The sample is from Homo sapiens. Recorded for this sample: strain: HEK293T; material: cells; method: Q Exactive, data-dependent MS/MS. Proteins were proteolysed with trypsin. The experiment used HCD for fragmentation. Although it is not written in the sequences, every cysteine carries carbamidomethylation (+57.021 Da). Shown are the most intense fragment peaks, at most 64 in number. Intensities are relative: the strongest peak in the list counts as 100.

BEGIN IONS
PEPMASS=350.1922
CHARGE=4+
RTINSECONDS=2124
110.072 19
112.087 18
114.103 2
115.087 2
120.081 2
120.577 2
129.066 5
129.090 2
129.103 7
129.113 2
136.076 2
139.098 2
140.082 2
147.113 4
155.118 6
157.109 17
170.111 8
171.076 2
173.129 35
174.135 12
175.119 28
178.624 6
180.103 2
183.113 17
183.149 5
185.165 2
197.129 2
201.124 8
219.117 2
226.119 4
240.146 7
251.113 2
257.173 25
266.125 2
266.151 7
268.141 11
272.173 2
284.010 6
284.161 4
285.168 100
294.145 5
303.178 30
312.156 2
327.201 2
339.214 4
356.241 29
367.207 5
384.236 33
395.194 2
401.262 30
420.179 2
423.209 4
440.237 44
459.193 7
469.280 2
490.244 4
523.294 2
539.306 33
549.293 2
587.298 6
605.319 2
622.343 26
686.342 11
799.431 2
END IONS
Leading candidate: RQVQSLM[Oxidation]VHQR
Confidence: almost certain
Theoretical neutral mass: 1396.7358 Da
Matched intensity: 74%
Bonds covered: 8 of 10
Protein: SWI/SNF-related matrix-associated actin-dependent regulator of chromatin subfamily E member 1 (SMARCE1, Q969G3)
Taxon: Homo sapiens
What each peak is:
| m/z | ion |
|---|---|
| 285.168 | b2 |
| 440.237 | y3 |
| 173.129 | internal SL-CO |
| 384.236 | b3 |
| 539.306 | y4 |
| 303.178 | y2 |
| 356.241 | a3 |
| 175.119 | y1 |
| 622.343 | y5-CH4SO |
| 257.173 | a2 |
| 110.072 | immonium H |
| 112.087 | immonium R-NH3 |
| 183.113 | internal SL-H2O |
| 157.109 | y1-H2O |
| 268.141 | b2-NH3 |
| 686.342 | y5 |
| 201.124 | internal SL |
| 367.207 | b3-NH3 |
| 423.209 | y3-NH3 |
| 266.125 | internal HQ |
| 129.113 | a1 |
| 799.431 | y6 |